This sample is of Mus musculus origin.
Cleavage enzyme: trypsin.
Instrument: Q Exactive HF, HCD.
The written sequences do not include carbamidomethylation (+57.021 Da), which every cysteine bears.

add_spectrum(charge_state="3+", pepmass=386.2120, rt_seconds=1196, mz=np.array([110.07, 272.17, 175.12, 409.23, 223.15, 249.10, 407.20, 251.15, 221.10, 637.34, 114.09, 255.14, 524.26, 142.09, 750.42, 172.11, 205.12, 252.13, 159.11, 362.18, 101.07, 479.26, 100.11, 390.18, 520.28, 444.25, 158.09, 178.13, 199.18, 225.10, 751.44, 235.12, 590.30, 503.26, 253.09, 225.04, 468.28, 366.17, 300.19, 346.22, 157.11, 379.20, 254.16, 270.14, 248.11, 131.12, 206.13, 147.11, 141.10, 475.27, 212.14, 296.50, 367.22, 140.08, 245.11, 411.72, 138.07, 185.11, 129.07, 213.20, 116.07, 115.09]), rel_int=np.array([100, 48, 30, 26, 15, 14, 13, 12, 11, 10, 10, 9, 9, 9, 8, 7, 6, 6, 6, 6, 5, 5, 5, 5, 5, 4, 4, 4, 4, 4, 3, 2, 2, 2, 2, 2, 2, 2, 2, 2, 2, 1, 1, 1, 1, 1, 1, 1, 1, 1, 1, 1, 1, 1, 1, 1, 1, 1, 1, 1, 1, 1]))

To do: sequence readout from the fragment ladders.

With m/z 386.2120 and charge 3+, the precursor has a neutral mass of 1155.614 Da.

Starting from water plus a proton (19.018), the y series reads from the C-terminus:
y1 175.12: +156.10 = R
y2 272.17: +97.05 = P
y3 409.23: +137.06 = H
y4 524.26: +115.03 = D
y5 637.34: +113.08 = L/I
y6 750.42: +113.08 = L/I
Remaining mass between the last y ion and MH+: 406.20 = a gap (residues unknown)

Reading the b ions from the N-terminus, with a proton (1.007) as the start:
b1 142.09: +141.08 = L/I with the terminal +27.99
b2 270.14: +128.05 = Q
b3 407.20: +137.06 = H
b4 520.28: +113.08 = L/I

The matched peptide reads (+27.99)-LQHLLDHPR and has a calculated mass of 1155.615 Da. The ladders do not distinguish L from I.

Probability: 0.90
Annotation: {"101.07": "Q immonium", "110.07": "H immonium", "114.09": "a1", "142.09": "b1", "157.11": "y1-H2O", "158.09": "y1-NH3", "175.12": "y1", "205.12": "y3^2+", "223.15": "internal-HL-CO", "225.10": "internal-DH-CO", "235.12": "internal-HP", "251.15": "internal-HL", "252.13": "b2-H2O", "253.09": "internal-DH", "254.16": "y2-H2O", "255.14": "y2-NH3", "270.14": "b2", "272.17": "y2", "296.50": "y7^3+", "366.17": "internal-LDH", "379.20": "a3", "390.18": "b3-NH3", "407.20": "b3", "409.23": "y3", "444.25": "y7^2+", "479.26": "internal-HLLD", "503.26": "b4-NH3", "520.28": "b4", "524.26": "y4", "637.34": "y5", "750.42": "y6"}